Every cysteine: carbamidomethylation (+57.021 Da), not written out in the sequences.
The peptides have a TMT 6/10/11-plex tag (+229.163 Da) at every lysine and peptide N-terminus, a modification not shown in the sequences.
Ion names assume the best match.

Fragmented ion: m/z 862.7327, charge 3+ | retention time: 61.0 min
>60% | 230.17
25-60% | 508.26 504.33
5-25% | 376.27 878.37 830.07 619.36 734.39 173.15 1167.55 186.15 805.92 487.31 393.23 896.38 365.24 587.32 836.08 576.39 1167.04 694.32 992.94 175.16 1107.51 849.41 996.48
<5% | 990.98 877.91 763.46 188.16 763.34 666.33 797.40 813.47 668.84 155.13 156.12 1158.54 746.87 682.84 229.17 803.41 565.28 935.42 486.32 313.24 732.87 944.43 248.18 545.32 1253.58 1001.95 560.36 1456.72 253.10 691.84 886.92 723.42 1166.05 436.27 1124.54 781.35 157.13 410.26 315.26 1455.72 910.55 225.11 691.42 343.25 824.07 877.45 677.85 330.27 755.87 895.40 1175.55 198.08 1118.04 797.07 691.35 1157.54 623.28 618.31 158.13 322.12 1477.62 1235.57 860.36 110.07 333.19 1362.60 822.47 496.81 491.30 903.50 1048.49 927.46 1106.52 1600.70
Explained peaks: 376.27 y1+, 504.33 y2+, 619.36 y3+, 734.39 y4+, 849.41 y5+, 996.48 y6+, 1124.54 y7+, 1253.58 y8+, 805.92 y9++, 393.23 b1+, 508.26 b2+, 565.28 b3+, 694.32 b4+, 486.32 y2-H2O+, 487.31 y2-NH3+, 1106.52 y7-H2O+, 1107.51 y7-NH3+, 1235.57 y8-H2O+, 797.40 y9-NH3++, 990.98 y13-H3PO4++, 1048.49 y14-H3PO4++, 763.34 b5-H3PO4+, 878.37 b6-H3PO4+, 618.31 b7-H3PO4++, 682.84 b8-H3PO4++, 746.87 b9-H3PO4++, 877.91 b11-H3PO4++, 935.42 b12-H3PO4++, 992.94 b13-H3PO4++, 365.24 a1+, 666.33 a4+, 830.07 precursor-H3PO4+++, 230.17 whole tag
Match: YDGES[Phospho]DKEQFDDDQK - secure
Formula: C99[13C]12H168N22[15N]3O43P
Precursor mass error: -0.6 ppm
Intensity explained: 62%
Protein match: Calmodulin-regulated spectrin-associated protein 2 (CAMSAP2, Q08AD1)
Protein positions: 1144-1158
Taxon: Homo sapiens
Observed mass: 2585.176 Da

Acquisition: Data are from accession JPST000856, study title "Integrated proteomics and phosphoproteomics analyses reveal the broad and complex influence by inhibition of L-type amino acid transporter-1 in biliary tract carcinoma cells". Origin (species): Homo sapiens. Sample details: strain: HuCCT1; material: biliary tract cancer cells; extract: IMAC phosphopeptide enrichment. The peptides come from proteins digested with trypsin. MS used: Q Exactive.